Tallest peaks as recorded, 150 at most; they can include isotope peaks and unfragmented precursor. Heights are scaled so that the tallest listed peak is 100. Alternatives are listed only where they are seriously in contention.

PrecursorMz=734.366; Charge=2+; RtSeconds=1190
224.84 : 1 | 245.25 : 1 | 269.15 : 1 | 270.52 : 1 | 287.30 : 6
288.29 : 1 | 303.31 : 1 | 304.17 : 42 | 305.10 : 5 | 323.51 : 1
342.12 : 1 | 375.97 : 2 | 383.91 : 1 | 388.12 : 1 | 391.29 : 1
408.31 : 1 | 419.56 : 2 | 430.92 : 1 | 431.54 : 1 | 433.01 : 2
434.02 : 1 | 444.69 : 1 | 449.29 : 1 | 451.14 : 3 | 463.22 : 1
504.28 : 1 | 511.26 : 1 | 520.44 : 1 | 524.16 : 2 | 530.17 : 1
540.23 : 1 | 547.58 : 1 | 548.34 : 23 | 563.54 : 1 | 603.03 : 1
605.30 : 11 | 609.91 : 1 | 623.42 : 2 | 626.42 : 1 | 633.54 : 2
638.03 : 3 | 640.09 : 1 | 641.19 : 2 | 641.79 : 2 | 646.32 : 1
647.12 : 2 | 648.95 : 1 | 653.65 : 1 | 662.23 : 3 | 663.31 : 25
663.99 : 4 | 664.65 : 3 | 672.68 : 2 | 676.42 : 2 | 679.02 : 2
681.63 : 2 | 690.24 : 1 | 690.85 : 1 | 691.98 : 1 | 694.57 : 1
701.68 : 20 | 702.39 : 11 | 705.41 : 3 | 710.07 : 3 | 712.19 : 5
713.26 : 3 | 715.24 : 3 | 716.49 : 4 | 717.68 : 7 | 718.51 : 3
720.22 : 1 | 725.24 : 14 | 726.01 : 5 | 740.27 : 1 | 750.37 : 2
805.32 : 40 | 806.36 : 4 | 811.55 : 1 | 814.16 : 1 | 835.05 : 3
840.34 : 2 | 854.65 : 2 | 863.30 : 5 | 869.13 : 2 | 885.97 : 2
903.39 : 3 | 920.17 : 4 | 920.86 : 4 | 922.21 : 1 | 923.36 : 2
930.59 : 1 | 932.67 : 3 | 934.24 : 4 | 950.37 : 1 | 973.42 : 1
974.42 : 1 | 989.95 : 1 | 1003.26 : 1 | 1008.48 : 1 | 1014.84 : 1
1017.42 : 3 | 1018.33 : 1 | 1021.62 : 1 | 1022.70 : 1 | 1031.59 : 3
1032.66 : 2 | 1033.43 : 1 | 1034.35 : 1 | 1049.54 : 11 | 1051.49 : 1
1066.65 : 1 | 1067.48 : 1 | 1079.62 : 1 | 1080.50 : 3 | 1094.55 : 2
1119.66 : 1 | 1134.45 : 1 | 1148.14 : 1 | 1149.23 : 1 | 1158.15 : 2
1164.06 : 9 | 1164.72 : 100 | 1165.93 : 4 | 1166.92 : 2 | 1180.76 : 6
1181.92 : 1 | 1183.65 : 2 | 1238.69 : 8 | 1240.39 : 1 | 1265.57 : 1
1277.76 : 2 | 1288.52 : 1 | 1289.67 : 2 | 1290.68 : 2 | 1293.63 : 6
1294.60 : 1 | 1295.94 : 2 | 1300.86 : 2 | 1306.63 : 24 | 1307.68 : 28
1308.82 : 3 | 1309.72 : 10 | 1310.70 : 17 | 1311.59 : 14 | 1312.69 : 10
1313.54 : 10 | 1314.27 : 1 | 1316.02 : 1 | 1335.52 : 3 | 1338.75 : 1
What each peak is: y2 at 304.17 | b2 at 548.34 | y5 at 605.30 | b3 at 663.31 | precursor-18(2+) at 725.24 | b4 at 750.37 | y7 at 805.32 | y7 iso1 at 806.36 | y8-17 at 903.39 | b7-18 at 1031.59 | b7-18 iso1 at 1032.66 | b7 or y9 at 1049.54 | b8 at 1164.72 | b9 at 1293.63 | b9 iso1 at 1294.60
Best hit: [+304.2071]-NEDSLSVDER
Confidence in the match: 0.99
Alternative assignments: none found
Mods: a TMTpro tag on the N-terminus
Formula: C53[13C]7H99N15[15N]2O25
Intensity explained: 42%
Bonds covered: 6 of 9
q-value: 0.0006
Protein match: Complement component C6 (C6, E9Q6D8)
Position in protein: 266-275
Protein's organism: Mus musculus
Residues the ladder does not order: N1-E2, S6-D8

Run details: The sample derives from Mus musculus. Recorded for this sample: material: liver; mixed channels: liver from 8 mouse strains (129S1/SvImJ, A/J, C57BL/6J, CAST/EiJ, NOD/ShiLtJ, NZO/HlLtJ, PWK/PhJ, WSB/EiJ). The peptides result from digestion with trypsin. How were the spectra acquired? On Orbitrap Eclipse, using CID. Fragment tolerance: 0.5 m/z.